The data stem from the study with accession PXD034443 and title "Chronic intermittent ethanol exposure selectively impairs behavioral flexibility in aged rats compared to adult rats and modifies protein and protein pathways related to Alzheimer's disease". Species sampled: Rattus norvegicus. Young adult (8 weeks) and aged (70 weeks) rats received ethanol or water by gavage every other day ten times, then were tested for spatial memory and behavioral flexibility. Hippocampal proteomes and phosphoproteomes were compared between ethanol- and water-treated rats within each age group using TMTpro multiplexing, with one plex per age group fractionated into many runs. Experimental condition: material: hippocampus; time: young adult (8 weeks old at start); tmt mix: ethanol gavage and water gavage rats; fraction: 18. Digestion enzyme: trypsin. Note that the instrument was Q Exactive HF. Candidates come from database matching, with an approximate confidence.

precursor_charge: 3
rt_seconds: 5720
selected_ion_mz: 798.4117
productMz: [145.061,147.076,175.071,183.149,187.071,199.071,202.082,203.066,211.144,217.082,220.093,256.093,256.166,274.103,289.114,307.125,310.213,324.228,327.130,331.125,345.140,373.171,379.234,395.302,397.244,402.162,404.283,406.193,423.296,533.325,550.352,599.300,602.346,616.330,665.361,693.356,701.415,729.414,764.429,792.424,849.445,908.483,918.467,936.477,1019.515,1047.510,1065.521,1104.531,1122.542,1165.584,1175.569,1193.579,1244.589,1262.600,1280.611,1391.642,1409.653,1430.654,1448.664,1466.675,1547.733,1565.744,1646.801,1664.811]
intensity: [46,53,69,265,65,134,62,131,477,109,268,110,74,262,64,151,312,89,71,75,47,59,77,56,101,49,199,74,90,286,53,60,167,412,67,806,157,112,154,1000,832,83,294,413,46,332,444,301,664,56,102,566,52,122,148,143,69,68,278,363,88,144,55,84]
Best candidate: [TMTpro]-VEC[Carbamidomethyl]VGSEGASEGVVLPLVSSN - 0.99
Mods: a TMTpro tag on the N-terminus and carbamidomethylation on C3; Formula: C95[13C]7H170N24[15N]2O37S; Calculated monoisotopic mass: 2392.2116 Da; Matched intensity: 94%; Backbone bonds with an ion: 18 of 20; Order taken from the database: P16-L17, S20-N21
Assigned peaks: y(2) 220.093, y(3) 307.125, y(4) 406.193, y(6) 616.330, y(7) 729.414, b(1) 404.283, b(2) 533.325, b(3) 693.356, b(4) 792.424, b(5) 849.445, b(6) 936.477, b(7) 1065.521, b(8) 1122.542, b(9) 1193.579, b(10) 1280.611, b(11) 1409.653, b(12) 1466.675, b(13) 1565.744, b(14) 1664.811, y(2)-H2O 202.082, y(2)-NH3 203.066, y(3)-H2O 289.114, y(6)-NH3 599.300, b(6)-H2O 918.467, b(7)-H2O 1047.510, b(8)-H2O 1104.531, b(9)-H2O 1175.569, b(10)-H2O 1262.600, b(11)-H2O 1391.642, b(12)-H2O 1448.664, b(13)-H2O 1547.733, b(14)-H2O 1646.801, a(3) 665.361, a(4) 764.429, a(6) 908.483, a(9) 1165.584, int(GS) 145.061, int(SS-CO) 147.076, int(SS) 175.071, int(LP-CO) 183.149, int(EG) 187.071, int(SE-H2O) 199.071, int(LP) 211.144, int(SE) 217.082, int(GSE-H2O) 256.093, int(GVV) 256.166, int(GSE) 274.103, int(VLP) 310.213, int(LPL) 324.228, int(GSEG) 331.125, int(SEGA) 345.140, int(VGSE) 373.171, int(PLVS) 397.244, int(VLPL) 423.296